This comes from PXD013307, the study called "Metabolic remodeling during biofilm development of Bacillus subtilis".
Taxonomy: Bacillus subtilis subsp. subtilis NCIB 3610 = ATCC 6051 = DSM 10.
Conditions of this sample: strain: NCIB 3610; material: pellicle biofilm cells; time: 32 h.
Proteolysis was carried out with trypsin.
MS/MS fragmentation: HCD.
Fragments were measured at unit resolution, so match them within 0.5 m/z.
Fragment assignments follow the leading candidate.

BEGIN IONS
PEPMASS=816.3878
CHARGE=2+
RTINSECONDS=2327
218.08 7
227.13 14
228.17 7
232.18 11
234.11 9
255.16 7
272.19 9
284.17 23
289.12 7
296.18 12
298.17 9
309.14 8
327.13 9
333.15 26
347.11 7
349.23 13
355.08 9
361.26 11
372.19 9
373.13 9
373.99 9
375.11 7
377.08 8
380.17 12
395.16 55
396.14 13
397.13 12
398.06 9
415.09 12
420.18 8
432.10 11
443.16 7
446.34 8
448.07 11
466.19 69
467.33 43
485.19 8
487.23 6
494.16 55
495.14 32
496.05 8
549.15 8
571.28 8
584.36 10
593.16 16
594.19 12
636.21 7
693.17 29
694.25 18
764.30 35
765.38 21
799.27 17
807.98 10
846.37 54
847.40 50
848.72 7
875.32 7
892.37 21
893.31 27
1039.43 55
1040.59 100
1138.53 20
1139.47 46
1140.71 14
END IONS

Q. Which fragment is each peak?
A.
- 232.18: y2
- 333.15: y3
- 549.15: y5
- 636.21: y6
- 693.17: y7
- 764.30: y8
- 892.37: y9
- 1039.43: y10
- 1138.53: y11
- 298.17: b3
- 395.16: b4
- 494.16: b5
- 593.16: b6
- 875.32: y9-NH3
- 377.08: b4-H2O
- 466.19: a5
- 396.14: b4 isotope
- 765.38: y8 isotope

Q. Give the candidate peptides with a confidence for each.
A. (-17.03)-QGEPVVFQAGSSETGR
Conf.: very strong

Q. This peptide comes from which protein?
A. N-acetyl-S-alkylcysteine sulfoxide monooxygenase (cmoJ, O34974), residues 209 to 224.

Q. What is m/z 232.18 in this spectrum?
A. The annotation at m/z 232.18 is y2, which stands for the last 2 residues (GR), charge 1+.

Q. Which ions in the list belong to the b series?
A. b3, b4, b5 and b6.